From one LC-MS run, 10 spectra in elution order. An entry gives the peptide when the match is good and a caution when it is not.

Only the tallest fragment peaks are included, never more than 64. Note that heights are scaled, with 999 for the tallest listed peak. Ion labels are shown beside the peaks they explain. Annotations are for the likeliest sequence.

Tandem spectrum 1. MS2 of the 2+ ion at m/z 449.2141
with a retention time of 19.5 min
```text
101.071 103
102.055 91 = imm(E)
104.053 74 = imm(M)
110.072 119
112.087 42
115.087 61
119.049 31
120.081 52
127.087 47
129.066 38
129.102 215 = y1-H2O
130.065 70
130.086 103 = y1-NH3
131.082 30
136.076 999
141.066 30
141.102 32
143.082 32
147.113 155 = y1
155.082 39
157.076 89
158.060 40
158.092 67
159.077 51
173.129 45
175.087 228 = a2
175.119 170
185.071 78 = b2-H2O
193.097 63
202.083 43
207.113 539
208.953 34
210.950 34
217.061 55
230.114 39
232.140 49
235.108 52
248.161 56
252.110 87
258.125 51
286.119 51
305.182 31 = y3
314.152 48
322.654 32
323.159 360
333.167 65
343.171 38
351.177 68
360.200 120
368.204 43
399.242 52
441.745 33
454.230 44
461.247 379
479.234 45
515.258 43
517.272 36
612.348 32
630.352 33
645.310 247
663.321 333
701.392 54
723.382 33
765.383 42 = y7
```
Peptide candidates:
  MAM(ox)ELSAK via the M+1 peak, probability 30%

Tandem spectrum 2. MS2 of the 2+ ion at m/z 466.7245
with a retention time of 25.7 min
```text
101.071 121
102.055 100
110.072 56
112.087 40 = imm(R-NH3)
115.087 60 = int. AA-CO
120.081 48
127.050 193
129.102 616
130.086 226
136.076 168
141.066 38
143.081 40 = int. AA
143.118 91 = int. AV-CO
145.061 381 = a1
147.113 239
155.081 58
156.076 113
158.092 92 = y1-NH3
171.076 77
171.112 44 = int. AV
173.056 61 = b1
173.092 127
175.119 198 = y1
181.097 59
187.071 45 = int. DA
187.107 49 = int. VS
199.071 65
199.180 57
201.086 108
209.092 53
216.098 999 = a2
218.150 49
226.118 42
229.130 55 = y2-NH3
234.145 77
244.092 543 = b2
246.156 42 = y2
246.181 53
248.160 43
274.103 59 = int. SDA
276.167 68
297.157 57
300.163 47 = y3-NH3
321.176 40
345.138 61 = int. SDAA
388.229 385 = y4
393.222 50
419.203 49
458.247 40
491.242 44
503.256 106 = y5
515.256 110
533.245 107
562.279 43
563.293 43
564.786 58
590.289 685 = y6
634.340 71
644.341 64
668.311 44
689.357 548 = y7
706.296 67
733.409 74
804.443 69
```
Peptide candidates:
  (cam)-DAVSDAAAR, probability 80%
  D(cam)AVSDAAAR, probability 5%
The fragments leave the site open.

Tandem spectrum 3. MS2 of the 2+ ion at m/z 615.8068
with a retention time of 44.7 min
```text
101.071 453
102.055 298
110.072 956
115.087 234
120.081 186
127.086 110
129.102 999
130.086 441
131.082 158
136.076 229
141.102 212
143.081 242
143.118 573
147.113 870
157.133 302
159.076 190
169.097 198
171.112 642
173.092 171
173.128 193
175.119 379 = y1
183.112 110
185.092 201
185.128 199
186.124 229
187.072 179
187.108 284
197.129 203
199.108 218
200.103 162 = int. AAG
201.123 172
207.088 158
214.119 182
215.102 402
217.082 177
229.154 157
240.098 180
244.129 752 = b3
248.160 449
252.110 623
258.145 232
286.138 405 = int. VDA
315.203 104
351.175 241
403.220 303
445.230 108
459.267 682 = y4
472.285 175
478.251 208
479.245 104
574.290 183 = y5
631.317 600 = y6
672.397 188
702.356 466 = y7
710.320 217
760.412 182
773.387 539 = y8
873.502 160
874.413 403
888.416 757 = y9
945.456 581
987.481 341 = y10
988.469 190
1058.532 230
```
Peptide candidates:
  SGVVDAAGN(deam)GINR, probability 95%
Backbone bonds with an ion: 8 of 12

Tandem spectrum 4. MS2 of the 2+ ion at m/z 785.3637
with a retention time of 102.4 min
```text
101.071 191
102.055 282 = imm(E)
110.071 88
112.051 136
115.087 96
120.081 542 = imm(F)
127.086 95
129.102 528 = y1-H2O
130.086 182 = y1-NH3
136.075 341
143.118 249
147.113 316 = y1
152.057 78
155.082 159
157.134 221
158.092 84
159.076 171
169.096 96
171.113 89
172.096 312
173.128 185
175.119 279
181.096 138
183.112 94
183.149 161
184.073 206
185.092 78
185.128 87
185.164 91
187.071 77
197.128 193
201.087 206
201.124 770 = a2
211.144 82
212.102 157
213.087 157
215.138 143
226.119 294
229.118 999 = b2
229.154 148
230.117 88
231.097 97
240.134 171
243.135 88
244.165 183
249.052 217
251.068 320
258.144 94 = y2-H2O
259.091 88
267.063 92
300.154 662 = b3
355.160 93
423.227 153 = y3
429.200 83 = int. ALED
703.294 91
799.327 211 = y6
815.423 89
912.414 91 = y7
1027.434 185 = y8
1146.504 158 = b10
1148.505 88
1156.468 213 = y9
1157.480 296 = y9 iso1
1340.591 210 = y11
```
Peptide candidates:
  VEALEDIC(cam)ESFEK via the M+1 peak, probability 99%
Backbone bonds with an ion: 8 of 12

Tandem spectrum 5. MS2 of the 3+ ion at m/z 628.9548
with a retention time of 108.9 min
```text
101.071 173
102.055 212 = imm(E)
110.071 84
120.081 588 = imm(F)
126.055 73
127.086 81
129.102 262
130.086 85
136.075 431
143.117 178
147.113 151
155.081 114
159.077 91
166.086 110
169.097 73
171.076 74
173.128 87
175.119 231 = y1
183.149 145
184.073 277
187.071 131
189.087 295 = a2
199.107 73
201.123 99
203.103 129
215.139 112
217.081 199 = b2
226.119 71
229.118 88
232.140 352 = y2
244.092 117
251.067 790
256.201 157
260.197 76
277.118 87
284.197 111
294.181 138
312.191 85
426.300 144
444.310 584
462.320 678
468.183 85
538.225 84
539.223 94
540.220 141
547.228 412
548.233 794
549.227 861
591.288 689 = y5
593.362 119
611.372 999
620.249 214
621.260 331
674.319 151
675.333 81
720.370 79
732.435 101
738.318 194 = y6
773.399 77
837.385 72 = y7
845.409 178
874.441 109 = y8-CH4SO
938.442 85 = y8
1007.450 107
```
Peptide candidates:
  SEGGEFEPLTVM(ox)PFDGR via the M+1 peak, probability 90%
Backbone bonds with an ion: 7 of 16

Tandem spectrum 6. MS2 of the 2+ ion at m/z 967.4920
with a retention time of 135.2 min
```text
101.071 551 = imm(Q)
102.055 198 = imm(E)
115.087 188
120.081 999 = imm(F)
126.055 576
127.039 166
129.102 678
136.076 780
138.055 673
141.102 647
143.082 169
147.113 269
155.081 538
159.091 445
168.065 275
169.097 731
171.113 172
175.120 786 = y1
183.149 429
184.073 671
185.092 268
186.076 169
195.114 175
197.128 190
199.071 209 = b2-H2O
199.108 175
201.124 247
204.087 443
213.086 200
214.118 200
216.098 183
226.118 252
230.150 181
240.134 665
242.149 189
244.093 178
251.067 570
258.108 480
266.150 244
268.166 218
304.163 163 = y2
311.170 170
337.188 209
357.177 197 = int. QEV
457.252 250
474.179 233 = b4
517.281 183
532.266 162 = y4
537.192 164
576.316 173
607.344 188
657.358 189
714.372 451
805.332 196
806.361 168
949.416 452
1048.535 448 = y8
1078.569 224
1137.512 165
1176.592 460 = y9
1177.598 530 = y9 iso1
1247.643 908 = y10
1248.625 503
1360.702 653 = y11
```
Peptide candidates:
  SEQEVLAQFQQLVEER via the M+1 peak, probability 99%
Backbone bonds with an ion: 8 of 15

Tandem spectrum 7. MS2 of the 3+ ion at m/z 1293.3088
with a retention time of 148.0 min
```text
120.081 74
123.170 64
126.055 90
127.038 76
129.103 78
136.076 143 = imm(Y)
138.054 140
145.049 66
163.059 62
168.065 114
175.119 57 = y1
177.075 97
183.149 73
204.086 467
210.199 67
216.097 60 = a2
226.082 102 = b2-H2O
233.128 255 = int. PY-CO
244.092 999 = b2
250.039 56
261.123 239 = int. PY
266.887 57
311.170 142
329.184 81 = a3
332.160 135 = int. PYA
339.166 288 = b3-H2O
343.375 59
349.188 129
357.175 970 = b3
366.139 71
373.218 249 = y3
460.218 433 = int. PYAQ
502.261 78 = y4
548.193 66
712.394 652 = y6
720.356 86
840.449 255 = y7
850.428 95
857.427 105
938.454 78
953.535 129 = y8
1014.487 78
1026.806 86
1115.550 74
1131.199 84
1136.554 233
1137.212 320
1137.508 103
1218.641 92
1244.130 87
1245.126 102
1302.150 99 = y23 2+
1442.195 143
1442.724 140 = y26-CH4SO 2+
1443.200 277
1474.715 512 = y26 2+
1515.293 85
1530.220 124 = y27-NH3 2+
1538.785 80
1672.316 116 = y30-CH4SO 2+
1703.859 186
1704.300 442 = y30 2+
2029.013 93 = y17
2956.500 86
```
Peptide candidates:
  ENLLPYAQPTM(ox)DSVVSSPYYSSLVQ(deam)HLQPIEPTR via the M+1 peak, probability 85%
Backbone bonds with an ion: 12 of 33

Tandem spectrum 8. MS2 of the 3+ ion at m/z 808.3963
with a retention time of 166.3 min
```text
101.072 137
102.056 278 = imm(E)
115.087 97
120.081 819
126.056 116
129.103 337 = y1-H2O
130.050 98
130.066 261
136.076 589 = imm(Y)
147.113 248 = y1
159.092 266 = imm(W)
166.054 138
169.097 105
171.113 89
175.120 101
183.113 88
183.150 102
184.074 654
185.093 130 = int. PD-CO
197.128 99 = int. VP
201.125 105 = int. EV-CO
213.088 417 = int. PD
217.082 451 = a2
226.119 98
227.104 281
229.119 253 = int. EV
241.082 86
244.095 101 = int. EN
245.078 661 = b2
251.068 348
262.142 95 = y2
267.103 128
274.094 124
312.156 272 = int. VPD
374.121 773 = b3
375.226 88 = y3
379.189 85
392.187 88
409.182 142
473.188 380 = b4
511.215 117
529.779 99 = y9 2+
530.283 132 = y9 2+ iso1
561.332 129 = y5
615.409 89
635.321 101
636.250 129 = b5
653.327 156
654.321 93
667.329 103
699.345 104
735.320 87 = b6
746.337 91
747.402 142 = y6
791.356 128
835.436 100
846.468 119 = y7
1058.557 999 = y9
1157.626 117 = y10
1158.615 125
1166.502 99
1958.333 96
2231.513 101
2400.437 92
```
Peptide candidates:
  DEEVYVEGENVVPDVWSVLDK via the M+3 peak, probability 85%
Backbone bonds with an ion: 13 of 20

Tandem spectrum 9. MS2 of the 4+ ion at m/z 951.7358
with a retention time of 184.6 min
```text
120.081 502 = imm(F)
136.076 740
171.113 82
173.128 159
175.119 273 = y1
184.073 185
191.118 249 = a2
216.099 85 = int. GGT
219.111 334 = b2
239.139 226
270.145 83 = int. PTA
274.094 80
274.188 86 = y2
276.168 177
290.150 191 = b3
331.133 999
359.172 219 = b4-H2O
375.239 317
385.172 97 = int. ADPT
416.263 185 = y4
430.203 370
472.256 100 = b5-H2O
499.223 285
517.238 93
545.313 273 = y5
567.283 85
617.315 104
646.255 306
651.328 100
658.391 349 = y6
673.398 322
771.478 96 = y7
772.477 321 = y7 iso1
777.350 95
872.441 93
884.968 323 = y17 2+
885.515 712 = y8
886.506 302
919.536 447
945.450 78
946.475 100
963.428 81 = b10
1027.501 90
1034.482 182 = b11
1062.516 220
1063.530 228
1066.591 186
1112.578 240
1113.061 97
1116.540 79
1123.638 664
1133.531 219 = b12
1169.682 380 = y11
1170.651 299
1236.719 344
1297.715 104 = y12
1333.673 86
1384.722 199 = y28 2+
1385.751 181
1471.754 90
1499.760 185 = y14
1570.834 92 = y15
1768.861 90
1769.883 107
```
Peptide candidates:
  AFASISDGVDAVVSTLGGTVADPTADSQGNINLIEAAVR via the M+2 peak, probability 90%
Backbone bonds with an ion: 17 of 38

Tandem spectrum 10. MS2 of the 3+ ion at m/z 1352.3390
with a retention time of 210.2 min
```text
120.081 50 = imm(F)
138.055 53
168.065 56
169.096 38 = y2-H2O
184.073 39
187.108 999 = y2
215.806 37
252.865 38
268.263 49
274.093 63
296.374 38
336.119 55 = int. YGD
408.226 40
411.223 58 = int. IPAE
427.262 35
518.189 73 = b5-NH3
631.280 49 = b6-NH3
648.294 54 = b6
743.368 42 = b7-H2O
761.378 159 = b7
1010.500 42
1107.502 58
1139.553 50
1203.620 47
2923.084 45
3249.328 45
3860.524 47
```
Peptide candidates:
  QAYGDLIPAEILGPSSSAPEGFGELYDVLNSFLSTGAVPA via the M+2 peak, probability 55%
  QAYGDLIPAEILGPSSSAPEGFGELYDVLN(deam)SFLSTGAVPA via the M+1 peak, probability 5%
The 1 Da shift has two readings: isotope or deamidation.

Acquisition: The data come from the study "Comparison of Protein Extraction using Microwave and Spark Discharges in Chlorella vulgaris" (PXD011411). Species: Chlorella vulgaris. Sample conditions: material: whole cells; treatment: spark discharge; extract: pellet; time: directly processed. Protease for the digest: trypsin. The fragmentation method was HCD, and the measurements were made on Q Exactive.